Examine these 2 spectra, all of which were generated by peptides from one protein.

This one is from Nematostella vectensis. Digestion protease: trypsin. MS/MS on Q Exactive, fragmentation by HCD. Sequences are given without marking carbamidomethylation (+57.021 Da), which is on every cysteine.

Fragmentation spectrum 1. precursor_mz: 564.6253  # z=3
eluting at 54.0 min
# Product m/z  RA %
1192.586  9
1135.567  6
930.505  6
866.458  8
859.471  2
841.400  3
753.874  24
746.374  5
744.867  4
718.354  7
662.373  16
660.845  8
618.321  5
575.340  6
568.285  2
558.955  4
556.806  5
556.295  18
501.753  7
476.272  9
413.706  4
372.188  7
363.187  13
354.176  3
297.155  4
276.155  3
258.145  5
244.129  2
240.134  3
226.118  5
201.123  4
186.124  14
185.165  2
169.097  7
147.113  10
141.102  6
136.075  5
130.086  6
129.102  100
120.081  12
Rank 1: GKADKGPGDGFSVLSEK (prob. 99%)
Fragment annotation:
120.081  b3-H2O(2+)
129.102  y1-H2O
130.086  y1-NH3
147.113  y1
169.097  b2-NH3
186.124  b2
201.123  LS internal
240.134  b3-NH3
244.129  DK internal
258.145  y2-H2O
276.155  y2
354.176  b4-H2O
363.187  y3
372.188  b4
413.706  b9(2+)
476.272  y4
568.285  y11(2+)
575.340  y5
660.845  y13(2+)
662.373  y6
718.354  y14(2+)
744.867  y15-H2O(2+)
753.874  y15(2+)
866.458  y8
1135.567  y11
1192.586  y12

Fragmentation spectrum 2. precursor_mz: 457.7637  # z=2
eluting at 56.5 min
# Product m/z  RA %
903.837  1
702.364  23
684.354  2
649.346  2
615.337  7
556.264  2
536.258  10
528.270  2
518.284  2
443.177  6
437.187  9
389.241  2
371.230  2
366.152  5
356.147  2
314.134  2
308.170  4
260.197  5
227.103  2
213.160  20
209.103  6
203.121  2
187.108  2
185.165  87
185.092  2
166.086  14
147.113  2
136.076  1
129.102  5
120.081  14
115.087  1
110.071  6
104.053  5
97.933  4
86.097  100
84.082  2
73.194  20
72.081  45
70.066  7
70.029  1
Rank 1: LVSPEELK (prob. 99%)
Fragment annotation:
70.066  P immonium
72.081  V immonium
84.082  K-NH3 immonium
86.097  L/I immonium
129.102  y1-H2O
147.113  y1
185.092  SP internal
185.165  a2
187.108  VS internal
213.160  b2
227.103  PE internal
260.197  y2
308.170  y5(2+)
314.134  SPE internal
356.147  PEE internal
371.230  y3-H2O
389.241  y3
443.177  SPEE internal
518.284  y4
615.337  y5
684.354  y6-H2O
702.364  y6

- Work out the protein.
  Macro domain-containing protein (NEMVEDRAFT_v1g201589, A7RST0).

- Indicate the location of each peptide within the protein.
  LVSPEELK (124-131), GKADKGPGDGFSVLSEK (154-170).

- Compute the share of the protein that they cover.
  They cover 25 of 351 residues (7%).